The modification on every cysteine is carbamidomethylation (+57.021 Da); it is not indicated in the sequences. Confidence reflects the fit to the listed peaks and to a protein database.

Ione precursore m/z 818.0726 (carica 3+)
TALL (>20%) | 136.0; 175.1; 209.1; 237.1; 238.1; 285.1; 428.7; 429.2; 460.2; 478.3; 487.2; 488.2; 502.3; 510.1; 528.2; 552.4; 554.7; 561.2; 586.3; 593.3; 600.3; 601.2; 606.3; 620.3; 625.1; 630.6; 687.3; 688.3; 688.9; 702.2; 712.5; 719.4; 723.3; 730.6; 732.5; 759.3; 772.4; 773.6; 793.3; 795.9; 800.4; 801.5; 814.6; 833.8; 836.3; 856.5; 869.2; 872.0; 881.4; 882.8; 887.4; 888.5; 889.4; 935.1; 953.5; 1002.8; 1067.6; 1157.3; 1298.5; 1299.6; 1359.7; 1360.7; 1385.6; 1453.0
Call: HVLQQLHFSPDAQDISSLM[Oxidation]NR
Chance of being right: 99%
Competing matches: nothing close
Theoretical neutral mass: 2451.1965 Da | Explained intensity: 20% | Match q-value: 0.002 | Protein: Fructose-1,6-bisphosphatase class 1 (fbp, Q118F5) | Residues: 30-50 | Taxon: Trichodesmium erythraeum | Observed mass: 2451.196 Da | Residues the ladder does not order: L3-Q4, S9-A12, Q13-D14, S16-N20
Fragment matches:
y1: 175.1
a2: 209.1
b2: 237.1
b7^2: 428.7
b4-18: 460.2
b4: 478.3
b8^2: 502.3
b5: 606.3
b12^2: 687.3
b6: 719.4
y6: 723.3
y20^3: 772.4
y7: 836.3
b7: 856.5

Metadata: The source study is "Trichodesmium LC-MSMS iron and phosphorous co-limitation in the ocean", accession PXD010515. In terms of species, the sample is from Trichodesmium erythraeum IMS101. Sample conditions: strain: IMS101. enzyme=trypsin. These spectra were measured on Orbitrap Fusion. The fragment scans are low resolution (about ±0.5 m/z).